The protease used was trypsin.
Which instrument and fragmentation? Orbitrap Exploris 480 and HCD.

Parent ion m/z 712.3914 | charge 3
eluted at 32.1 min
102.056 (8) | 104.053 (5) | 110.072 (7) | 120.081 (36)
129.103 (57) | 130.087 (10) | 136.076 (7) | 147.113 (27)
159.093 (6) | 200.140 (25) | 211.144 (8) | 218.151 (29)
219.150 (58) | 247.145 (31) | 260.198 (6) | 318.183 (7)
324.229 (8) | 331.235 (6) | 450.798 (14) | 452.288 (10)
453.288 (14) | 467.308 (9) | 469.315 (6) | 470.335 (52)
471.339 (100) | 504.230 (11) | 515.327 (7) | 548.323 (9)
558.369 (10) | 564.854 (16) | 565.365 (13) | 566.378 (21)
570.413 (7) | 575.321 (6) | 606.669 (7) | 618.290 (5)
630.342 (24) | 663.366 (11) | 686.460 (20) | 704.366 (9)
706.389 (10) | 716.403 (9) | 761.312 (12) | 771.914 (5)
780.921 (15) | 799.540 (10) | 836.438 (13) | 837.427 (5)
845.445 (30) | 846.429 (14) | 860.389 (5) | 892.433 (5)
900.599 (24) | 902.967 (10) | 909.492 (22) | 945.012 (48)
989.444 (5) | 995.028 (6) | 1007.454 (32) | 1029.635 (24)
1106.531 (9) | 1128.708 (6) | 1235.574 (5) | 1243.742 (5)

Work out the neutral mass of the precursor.
The calculation (m/z − 1.00728) × 3 returns 2134.152 Da.

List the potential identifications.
{"FVAKEEGMDVETLKNLIAK": "99%"}

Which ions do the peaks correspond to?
{"102.056": "Imm-E", "104.053": "Imm-M", "120.081": "Imm-F", "129.103": "y1-18", "130.087": "y1-17", "147.113": "y1", "200.140": "y2-18", "218.151": "y2", "219.150": "a2", "247.145": "b2", "318.183": "b3", "331.235": "y3", "450.798": "y8^2+", "469.315": "int(LKNL)", "504.230": "b9^2+", "515.327": "y9^2+", "558.369": "y5", "564.854": "y10^2+", "575.321": "b5", "606.669": "y16^3+", "618.290": "b11^2+", "630.342": "y17^3+", "663.366": "y18^3+", "686.460": "y6", "704.366": "b6", "706.389": "prec-18^3+", "716.403": "y13^2+", "771.914": "y14-18^2+", "780.921": "y14^2+", "799.540": "y7", "836.438": "y15-18^2+", "837.427": "b15-18^2+", "845.445": "y15^2+", "846.429": "b15^2+", "892.433": "b8", "900.599": "y8", "902.967": "b16^2+", "909.492": "y16^2+", "945.012": "y17^2+", "989.444": "b9-18", "995.028": "b18^2+", "1007.454": "b9", "1029.635": "y9", "1106.531": "b10", "1128.708": "y10", "1235.574": "b11", "1243.742": "y11"}